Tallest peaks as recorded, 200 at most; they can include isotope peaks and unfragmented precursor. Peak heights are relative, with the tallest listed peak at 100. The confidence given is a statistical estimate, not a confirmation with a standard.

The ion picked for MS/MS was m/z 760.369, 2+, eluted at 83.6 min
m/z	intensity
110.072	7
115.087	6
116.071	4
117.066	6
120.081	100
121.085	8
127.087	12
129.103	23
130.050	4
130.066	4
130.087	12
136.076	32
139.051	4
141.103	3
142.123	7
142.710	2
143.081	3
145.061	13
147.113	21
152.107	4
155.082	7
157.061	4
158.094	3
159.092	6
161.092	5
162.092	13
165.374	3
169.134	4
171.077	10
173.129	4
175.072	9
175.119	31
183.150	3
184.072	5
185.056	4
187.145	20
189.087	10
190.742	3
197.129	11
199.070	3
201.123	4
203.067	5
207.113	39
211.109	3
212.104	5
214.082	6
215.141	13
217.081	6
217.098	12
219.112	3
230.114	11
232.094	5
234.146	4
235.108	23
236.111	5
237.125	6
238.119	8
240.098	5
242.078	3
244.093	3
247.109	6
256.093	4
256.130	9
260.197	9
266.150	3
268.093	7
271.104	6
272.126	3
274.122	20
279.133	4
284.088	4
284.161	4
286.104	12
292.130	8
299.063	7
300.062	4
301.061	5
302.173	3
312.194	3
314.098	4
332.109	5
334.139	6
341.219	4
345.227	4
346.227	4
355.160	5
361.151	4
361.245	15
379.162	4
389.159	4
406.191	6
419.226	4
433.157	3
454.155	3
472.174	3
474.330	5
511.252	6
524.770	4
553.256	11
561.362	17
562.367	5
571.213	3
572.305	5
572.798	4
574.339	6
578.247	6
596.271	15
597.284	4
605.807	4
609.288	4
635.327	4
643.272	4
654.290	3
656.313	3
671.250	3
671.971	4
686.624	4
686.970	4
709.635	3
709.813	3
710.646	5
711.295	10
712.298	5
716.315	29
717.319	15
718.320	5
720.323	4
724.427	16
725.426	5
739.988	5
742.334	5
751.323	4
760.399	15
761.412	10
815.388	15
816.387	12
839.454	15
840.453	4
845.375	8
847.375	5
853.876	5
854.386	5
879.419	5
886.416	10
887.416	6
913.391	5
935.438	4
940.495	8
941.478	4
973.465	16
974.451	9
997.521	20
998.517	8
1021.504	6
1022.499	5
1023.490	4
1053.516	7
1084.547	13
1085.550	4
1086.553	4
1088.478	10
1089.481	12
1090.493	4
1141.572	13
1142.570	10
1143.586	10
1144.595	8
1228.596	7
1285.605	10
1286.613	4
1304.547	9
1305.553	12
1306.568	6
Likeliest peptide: FSGSGSGKDYTLSIT
Probability correct: 0.80
Other possibilities: another sequence or form 0.20
Explained peaks: 940.50 = y(8), 997.52 = y(9), 1084.55 = y(10), 1141.57 = y(11), 1228.60 = y(12), 1285.61 = y(13), 235.11 = b(2), 292.13 = b(3), 379.16 = b(4), 215.14 = y(2)-H2O, 302.17 = y(3)-H2O, 605.81 = y(12)-H2O^2+, 217.10 = b(2)-H2O, 274.12 = b(3)-H2O, 361.15 = b(4)-H2O, 207.11 = a(2), 214.08 = SGS-H2O internal, 232.09 = SGS internal, 120.08 = F immonium, 136.08 = Y immonium, 121.09 = F immonium iso1, 236.11 = b(2) iso1, 998.52 = y(9) iso1, 1085.55 = y(10) iso1, 1086.55 = y(10) iso2, 1142.57 = y(11) iso1, 1286.61 = y(13) iso1

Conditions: Protein cleavage by trypsin. Data were collected with HCD fragmentation on Q Exactive HF.